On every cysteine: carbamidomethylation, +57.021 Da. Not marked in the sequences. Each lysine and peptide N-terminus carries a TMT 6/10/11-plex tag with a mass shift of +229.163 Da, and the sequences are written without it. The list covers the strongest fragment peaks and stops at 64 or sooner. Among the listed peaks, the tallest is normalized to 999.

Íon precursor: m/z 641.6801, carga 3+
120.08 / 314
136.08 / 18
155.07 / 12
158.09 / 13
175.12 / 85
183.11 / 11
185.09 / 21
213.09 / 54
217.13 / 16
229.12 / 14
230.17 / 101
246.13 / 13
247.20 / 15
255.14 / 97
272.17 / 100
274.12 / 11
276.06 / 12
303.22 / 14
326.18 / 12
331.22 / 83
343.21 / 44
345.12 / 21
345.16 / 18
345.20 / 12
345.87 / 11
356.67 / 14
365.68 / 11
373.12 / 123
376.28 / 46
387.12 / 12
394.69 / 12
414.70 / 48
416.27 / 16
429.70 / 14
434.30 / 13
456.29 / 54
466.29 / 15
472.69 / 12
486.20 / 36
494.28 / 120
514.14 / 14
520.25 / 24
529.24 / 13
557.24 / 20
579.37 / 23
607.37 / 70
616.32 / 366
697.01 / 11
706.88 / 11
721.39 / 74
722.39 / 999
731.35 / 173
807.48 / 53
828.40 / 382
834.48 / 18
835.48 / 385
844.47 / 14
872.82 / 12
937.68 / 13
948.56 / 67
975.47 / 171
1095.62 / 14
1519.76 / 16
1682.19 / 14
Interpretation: TYIDLIFPDCLAPR
Match probability: 99%
Other possibilities: none close
Calculated monoisotopic mass: 1922.0175 Da; Error: +0.5 ppm; Matched intensity: 90%; Bonds covered: 13 of 13; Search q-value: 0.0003; Source protein: Transcobalamin-2 (TCN2, P20062); Position in protein: 300-313; Species: Homo sapiens; Precursor neutral mass: 1922.018 Da; Order not fixed by the main ion series: none
Fragment ions: 120.08 = immonium F; 136.08 = immonium Y; 158.09 = y1-NH3; 175.12 = y1; 185.09 = internal PD-CO; 213.09 = internal PD; 229.12 = internal ID; 230.17 = tag ion; 246.13 = internal CL-CO; 255.14 = y2-NH3; 272.17 = y2; 274.12 = internal CL; 276.06 = internal DC; 303.22 = a1; 326.18 = y3-NH3; 331.22 = b1; 343.21 = y3; 345.16 = internal CLA; 373.12 = internal PDC; 414.70 = y7^2; 456.29 = y4; 466.29 = a2; 486.20 = internal PDCL; 494.28 = b2; 557.24 = internal PDCLA; 579.37 = a3; 607.37 = b3; 616.32 = y5; 722.39 = b4; 731.35 = y6; 807.48 = a5; 828.40 = y7; 835.48 = b5; 948.56 = b6; 975.47 = y8; 1095.62 = b7

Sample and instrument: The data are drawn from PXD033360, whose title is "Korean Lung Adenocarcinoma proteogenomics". The sample derives from Homo sapiens. Recorded for this sample: material: lung tissue; clinical group: never-smoker lung adenocarcinoma without EGFR or ALK alteration; extract: tryptic peptides, high-pH reversed-phase fraction, global proteome; fraction: 15. The proteins were cleaved with trypsin. Data were collected with HCD fragmentation on Q Exactive.